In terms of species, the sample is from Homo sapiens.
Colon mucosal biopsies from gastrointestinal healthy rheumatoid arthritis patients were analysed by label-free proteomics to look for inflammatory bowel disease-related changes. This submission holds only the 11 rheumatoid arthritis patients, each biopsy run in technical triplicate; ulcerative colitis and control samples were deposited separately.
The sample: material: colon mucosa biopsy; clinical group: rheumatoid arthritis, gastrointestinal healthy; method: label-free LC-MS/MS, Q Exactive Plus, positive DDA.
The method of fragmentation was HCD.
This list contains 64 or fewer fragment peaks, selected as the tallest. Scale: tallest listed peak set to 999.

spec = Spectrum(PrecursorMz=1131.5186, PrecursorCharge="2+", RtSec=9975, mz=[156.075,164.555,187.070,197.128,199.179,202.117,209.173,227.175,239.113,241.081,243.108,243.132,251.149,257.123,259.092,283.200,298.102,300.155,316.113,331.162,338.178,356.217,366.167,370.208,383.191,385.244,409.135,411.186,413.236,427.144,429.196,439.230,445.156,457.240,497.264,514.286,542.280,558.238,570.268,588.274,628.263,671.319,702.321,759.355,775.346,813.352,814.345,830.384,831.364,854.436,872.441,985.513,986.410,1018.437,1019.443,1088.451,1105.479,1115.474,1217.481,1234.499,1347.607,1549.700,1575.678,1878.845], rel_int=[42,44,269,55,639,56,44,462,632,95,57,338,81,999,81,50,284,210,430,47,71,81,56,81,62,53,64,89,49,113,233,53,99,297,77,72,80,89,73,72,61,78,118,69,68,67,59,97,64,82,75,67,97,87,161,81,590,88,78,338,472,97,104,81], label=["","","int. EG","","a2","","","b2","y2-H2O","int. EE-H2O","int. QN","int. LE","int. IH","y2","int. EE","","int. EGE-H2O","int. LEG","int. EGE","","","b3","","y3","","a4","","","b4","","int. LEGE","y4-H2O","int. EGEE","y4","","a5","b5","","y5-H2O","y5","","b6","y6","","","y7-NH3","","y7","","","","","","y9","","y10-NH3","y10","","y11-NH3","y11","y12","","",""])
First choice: LLEGEESR[Deamidated]LESGMQNMSIHT - confident
Chemical formula: C92H152N26O36S2
Precursor error: -3.4 ppm
Bonds covered: 15 of 19
Species: Homo sapiens
Neutral mass: 2261.023 Da
Order taken from the database: S7-R8, G12-M13, H19-T20